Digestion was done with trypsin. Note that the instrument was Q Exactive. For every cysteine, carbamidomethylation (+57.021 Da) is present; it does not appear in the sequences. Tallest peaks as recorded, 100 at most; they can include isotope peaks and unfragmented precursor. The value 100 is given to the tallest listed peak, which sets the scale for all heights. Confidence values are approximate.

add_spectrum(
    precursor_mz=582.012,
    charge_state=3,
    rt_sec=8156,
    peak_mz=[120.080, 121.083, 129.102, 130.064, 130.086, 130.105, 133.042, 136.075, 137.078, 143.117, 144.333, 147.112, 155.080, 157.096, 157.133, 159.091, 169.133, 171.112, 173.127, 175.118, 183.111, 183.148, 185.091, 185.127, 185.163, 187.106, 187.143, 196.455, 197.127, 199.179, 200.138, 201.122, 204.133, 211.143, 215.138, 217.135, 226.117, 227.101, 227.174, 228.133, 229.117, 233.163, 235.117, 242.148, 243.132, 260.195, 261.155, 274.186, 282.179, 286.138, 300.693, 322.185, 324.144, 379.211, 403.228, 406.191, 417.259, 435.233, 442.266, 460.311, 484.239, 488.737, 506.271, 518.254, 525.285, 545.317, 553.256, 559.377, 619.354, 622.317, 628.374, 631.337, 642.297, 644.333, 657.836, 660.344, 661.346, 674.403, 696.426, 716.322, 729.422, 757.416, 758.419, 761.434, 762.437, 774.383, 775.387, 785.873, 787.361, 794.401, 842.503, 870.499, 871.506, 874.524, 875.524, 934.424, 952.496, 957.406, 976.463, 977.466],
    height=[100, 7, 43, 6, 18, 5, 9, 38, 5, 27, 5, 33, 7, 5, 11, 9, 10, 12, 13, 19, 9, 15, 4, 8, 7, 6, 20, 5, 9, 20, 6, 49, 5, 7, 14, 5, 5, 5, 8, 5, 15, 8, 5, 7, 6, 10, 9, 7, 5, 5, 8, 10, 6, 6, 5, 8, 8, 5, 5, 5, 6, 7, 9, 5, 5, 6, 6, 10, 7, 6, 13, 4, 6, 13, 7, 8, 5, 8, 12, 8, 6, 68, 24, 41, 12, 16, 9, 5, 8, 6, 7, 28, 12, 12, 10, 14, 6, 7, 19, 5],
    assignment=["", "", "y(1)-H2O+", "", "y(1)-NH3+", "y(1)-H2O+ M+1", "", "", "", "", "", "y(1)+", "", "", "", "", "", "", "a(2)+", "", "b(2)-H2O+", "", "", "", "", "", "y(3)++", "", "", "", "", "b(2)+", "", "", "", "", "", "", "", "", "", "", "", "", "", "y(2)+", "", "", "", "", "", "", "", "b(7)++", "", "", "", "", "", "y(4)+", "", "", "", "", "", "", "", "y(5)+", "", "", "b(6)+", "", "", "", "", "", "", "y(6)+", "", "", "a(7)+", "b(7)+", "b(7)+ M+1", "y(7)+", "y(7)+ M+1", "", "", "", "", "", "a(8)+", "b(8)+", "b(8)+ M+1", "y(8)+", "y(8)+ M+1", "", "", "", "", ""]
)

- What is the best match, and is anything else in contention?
  ISRGTIEILSDVSLIK (very high)
Probably mixed in: RFIQDNIFGICPHMTDDNK/4 at m/z 581.03, with y(2)+ 261.155, b(3)+ 417.259, b(4)+ 545.317, b(5)+ 660.344, b(6)+ 774.383, y(8)+ 957.406